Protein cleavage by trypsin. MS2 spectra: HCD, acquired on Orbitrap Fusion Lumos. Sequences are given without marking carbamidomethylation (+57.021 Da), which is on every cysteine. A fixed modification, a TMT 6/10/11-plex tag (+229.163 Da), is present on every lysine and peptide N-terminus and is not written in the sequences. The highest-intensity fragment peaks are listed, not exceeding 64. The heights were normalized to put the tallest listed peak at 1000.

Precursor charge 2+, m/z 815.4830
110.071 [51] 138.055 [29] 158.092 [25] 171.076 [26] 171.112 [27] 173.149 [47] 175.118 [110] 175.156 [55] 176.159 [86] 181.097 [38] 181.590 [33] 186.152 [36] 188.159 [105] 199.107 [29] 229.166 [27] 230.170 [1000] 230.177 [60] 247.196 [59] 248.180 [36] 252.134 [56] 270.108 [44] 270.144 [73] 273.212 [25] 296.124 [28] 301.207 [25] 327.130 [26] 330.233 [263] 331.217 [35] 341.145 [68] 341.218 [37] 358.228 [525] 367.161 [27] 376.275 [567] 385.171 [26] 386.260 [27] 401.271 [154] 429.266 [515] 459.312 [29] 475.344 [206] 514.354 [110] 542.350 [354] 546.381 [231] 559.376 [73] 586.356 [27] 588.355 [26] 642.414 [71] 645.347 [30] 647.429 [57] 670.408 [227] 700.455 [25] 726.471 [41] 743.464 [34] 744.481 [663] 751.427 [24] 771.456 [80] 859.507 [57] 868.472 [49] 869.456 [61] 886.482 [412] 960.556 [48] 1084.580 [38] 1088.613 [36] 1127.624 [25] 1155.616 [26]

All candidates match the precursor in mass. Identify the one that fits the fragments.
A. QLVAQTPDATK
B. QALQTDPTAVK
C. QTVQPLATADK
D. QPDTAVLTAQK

B - QALQTDPTAVK.

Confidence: 99%
Fragment assignments: 230.17 (tag ion), 744.48 (y5+), 376.28 (y1+), 358.23 (b1+), 429.27 (b2+), 886.48 (b6+), 542.35 (b3+), 330.23 (a1+), 546.38 (y3+), 670.41 (b4+), 475.34 (y2+), 401.27 (a2+), 514.35 (a3+), 771.46 (b5+), 270.14 (int. PTA), 642.41 (a4+), 869.46 (b6-NH3+), 859.51 (y6+), 647.43 (y4+), 252.13 (int. PTA-H2O), 868.47 (b6-H2O+), 960.56 (y7+), 726.47 (y5-H2O+), 181.10 (int. PT-H2O), 1084.58 (b8+), 1088.61 (y8+), 743.46 (a5+), 199.11 (int. PT), 171.11 (int. AV), 1155.62 (b9+), 385.17 (int. DPTA), 1127.62 (a9+)